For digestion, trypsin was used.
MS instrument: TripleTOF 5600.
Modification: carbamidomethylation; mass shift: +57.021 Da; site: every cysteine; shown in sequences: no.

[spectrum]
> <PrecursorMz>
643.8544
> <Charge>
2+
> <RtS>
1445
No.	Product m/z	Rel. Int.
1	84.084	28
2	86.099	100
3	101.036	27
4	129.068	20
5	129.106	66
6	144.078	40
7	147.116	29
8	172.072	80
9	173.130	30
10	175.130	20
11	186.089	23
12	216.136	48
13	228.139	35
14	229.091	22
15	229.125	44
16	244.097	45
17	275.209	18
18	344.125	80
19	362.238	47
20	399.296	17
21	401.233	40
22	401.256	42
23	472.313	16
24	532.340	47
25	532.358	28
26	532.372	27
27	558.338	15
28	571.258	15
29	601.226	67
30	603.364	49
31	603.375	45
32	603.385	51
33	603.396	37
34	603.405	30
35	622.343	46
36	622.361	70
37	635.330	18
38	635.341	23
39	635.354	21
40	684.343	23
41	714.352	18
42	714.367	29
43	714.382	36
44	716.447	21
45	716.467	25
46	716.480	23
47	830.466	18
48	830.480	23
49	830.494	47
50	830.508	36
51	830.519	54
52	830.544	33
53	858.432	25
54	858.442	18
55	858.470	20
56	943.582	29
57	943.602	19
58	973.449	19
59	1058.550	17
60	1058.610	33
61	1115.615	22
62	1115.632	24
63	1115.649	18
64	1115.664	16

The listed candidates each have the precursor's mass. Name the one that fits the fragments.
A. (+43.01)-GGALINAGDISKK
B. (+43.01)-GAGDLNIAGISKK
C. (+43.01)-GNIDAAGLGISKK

B fits best. Matched b and y ion counts: 5 for A, 15 for B and 4 for C.

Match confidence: probable
Peak labels:
86.10: imm L/I
172.07: b2
344.13: b4
603.39: y6
532.34: y5
362.24: y3
144.08: a2
830.51: y8
1058.61: y10
101.04: b1
716.47: y7
635.34: p-NH3^2
684.34: b7
229.09: b3
943.60: y9
275.21: y2
1115.65: y11
571.26: b6